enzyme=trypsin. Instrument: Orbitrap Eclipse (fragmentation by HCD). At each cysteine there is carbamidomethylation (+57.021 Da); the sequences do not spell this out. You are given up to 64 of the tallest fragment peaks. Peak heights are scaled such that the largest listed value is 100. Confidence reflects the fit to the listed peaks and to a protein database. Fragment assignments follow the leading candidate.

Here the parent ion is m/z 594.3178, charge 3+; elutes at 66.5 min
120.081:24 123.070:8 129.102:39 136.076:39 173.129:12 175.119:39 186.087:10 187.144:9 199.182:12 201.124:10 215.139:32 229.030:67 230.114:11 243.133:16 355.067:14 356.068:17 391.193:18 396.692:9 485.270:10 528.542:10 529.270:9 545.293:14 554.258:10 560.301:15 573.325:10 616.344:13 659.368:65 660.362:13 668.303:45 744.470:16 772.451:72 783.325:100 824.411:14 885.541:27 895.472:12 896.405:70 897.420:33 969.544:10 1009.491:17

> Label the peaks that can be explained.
{"783.325": "y6", "772.451": "b8", "896.405": "y7", "659.368": "b7", "668.303": "y5", "136.076": "imm. Y", "175.119": "y1", "885.541": "b9", "391.193": "y3", "1009.491": "y8", "560.301": "b6", "173.129": "internal VT-28", "554.258": "y4", "201.124": "internal VT", "485.270": "b5-18"}

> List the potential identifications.
KVTSSGVLLLDNYTDR, 99%

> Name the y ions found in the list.
y1, y3, y4, y5, y6, y7 and y8.

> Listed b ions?
b6, b7, b8 and b9.

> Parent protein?
3',5'-cyclic-AMP phosphodiesterase 4B (PDE4B, Q07343), residues 537 to 552.

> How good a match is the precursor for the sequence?
The calculated m/z is 594.3195, so the error is -2.9 ppm.